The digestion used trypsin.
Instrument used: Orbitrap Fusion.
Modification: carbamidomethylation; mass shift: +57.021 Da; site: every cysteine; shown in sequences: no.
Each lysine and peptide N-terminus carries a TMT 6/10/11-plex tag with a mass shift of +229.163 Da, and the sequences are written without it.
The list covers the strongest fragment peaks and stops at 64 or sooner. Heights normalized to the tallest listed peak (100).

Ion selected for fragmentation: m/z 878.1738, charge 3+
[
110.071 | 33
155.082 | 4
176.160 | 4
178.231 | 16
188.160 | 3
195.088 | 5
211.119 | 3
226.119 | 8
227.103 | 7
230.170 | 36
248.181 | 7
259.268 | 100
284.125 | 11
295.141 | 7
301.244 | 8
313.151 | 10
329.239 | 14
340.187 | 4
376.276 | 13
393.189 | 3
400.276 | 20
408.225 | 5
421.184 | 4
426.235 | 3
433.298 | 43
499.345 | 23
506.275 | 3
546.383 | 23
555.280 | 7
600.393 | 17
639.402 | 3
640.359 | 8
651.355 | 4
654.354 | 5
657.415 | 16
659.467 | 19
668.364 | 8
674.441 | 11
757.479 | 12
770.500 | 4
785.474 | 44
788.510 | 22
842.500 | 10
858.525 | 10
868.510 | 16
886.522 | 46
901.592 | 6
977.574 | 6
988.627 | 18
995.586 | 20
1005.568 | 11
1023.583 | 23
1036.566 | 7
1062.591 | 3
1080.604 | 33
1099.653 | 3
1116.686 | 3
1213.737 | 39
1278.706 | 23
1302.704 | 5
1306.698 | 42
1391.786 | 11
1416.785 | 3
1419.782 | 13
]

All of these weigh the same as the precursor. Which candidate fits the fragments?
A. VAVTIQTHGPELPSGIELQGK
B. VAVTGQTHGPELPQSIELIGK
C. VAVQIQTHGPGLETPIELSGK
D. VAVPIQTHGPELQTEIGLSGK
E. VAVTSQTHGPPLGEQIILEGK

VAVTGQTHGPELPQSIELIGK, choice B.

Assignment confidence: 0.99
Fragment annotation: 110.071 Imm-H | 155.082 internal GP | 195.088 internal HG | 226.119 internal PQ | 227.103 internal PE | 230.170 intact tag | 284.125 internal GPE | 295.141 internal PQS-H2O | 301.244 a1 | 313.151 internal PQS | 329.239 b1 | 340.187 internal PEL | 376.276 y1 | 393.189 internal THGP | 400.276 b2 | 421.184 internal HGPE | 426.235 internal LPQS | 433.298 y2 | 499.345 b3 | 546.383 y3 | 555.280 internal PQSIE | 600.393 b4 | 639.402 b5-H2O | 657.415 b5 | 659.467 y4 | 668.364 internal PQSIEL | 757.479 a6 | 770.500 y5-H2O | 785.474 b6 | 788.510 y5 | 858.525 a7 | 868.510 b7-H2O | 886.522 b7 | 901.592 y6 | 988.627 y7 | 995.586 a8 | 1005.568 b8-H2O | 1023.583 b8 | 1062.591 b9-H2O | 1080.604 b9 | 1099.653 y8-NH3 | 1116.686 y8 | 1213.737 y9 | 1278.706 a11 | 1306.698 b11 | 1391.786 a12 | 1419.782 b12